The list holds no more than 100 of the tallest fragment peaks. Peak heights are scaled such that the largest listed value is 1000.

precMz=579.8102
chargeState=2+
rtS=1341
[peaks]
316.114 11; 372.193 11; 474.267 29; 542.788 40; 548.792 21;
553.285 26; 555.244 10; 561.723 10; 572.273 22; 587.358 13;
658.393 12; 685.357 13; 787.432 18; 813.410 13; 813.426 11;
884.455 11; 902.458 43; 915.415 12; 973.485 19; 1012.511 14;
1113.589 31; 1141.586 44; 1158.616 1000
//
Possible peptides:
1. K(cam)ADEALGAAQK, 70%
2. (cam)-KADEALGAAQK, 15%
The fragments leave the site open.
Fragment annotation under the best match: 474.27 [y(5)], 587.36 [y(6)], 658.39 [y(7)], 787.43 [y(8)], 902.46 [y(9)], 973.49 [y(10)], 372.19 [b(3)], 572.27 [b(5)], 685.36 [b(6)], 813.41 [b(8)], 884.46 [b(9)], 1012.51 [b(10)], 555.24 [b(5)-NH3], 1158.62 [parent]

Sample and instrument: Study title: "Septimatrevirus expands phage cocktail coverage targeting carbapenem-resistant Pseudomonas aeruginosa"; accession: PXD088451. Digestion was done with trypsin. MS/MS acquired on timsTOF HT.